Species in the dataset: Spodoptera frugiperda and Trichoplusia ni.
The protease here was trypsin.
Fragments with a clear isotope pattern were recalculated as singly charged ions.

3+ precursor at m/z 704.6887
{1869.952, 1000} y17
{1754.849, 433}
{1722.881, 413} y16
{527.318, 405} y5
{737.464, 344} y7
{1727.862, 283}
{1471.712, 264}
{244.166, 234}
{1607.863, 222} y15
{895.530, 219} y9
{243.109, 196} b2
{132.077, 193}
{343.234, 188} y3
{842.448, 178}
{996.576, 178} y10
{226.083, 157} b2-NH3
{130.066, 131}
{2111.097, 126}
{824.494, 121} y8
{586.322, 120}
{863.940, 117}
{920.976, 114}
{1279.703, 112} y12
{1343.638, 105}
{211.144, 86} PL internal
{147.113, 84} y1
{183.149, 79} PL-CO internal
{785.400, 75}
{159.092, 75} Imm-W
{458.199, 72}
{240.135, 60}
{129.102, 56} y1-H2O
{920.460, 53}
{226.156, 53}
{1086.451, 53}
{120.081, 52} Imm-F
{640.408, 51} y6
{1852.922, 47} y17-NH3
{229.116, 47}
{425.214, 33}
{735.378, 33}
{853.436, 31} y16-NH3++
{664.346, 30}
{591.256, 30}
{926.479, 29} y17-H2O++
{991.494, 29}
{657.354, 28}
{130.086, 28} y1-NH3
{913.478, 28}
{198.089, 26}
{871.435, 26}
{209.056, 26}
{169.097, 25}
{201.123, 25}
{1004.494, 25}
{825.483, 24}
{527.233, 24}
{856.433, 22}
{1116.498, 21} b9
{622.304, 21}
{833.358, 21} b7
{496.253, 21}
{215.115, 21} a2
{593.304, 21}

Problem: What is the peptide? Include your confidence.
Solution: NQFN(deam)GRDPWTASPLPSPVK
Conf.: 0.95
Other possibilities: nothing close

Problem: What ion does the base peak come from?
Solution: The identity of the m/z 1869.952 peak is y17: the last 17 residues (FNGRDPWTASPLPSPVK), charge 1+.

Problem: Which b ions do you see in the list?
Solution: b2, b7 and b9.